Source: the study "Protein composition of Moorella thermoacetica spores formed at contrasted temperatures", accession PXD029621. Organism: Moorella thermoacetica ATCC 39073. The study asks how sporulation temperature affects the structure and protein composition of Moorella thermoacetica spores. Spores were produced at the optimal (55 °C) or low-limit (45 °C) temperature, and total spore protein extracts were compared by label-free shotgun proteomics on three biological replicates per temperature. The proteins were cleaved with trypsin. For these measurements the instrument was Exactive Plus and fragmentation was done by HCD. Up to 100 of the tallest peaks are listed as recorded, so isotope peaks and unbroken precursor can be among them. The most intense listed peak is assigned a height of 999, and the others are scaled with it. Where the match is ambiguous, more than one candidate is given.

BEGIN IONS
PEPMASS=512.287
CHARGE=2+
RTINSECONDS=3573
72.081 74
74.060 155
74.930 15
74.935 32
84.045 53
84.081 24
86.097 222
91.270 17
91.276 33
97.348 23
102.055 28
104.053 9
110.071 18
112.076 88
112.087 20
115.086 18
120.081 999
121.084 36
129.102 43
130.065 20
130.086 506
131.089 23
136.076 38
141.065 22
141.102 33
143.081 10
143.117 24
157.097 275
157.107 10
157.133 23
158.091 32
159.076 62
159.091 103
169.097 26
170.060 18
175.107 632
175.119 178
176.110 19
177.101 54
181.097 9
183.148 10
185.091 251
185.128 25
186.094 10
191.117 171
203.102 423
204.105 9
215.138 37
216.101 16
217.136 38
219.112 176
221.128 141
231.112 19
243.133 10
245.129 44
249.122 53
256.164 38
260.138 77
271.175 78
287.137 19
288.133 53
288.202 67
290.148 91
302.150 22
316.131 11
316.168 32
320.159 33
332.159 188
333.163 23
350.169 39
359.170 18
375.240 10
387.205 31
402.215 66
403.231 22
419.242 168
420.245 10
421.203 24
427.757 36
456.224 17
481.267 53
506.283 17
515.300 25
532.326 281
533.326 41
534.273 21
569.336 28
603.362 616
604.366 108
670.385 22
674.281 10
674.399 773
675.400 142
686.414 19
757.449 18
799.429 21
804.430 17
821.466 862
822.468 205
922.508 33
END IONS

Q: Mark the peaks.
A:
120.081: imm. F
821.466: y(7)
674.399: y(6)
175.107: a(2)
603.362: y(5)
203.102: b(2)
532.326: y(4)
185.091: b(2)-H2O
86.097: imm. L/I
822.468: y(7) isotope
332.159: b(3)-H2O
175.119: y(1)
219.112: int FA
191.117: int FA-CO
419.242: y(3)
74.060: a(1)
675.400: y(6) isotope
221.128: int TF-CO
604.366: y(5) isotope
290.148: int FAA
271.175: y(2)-NH3
288.202: y(2)
402.215: y(3)-NH3
249.122: int TF
245.129: int LM
533.326: y(4) isotope
350.169: b(3)
217.136: int LM-CO
256.164: int AAL
121.084: imm. F isotope
922.508: y(8)
320.159: int TFA
316.168: int ALM
158.091: y(1)-NH3
387.205: int AALM
185.128: int AL
515.300: y(4)-NH3
421.203: b(4)
333.163: b(3)-H2O isotope
157.133: int AL-CO
302.150: int TFA-H2O
403.231: int FAAL
112.087: imm. R-NH3
231.112: int TF-H2O
176.110: a(2) isotope
115.086: int AA-CO
420.245: y(3) isotope
157.107: y(1)-H2O
143.081: int AA
186.094: b(2)-H2O isotope
204.105: b(2) isotope
104.053: imm. M

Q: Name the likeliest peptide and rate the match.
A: TTFAALMIR
Match probability: 99%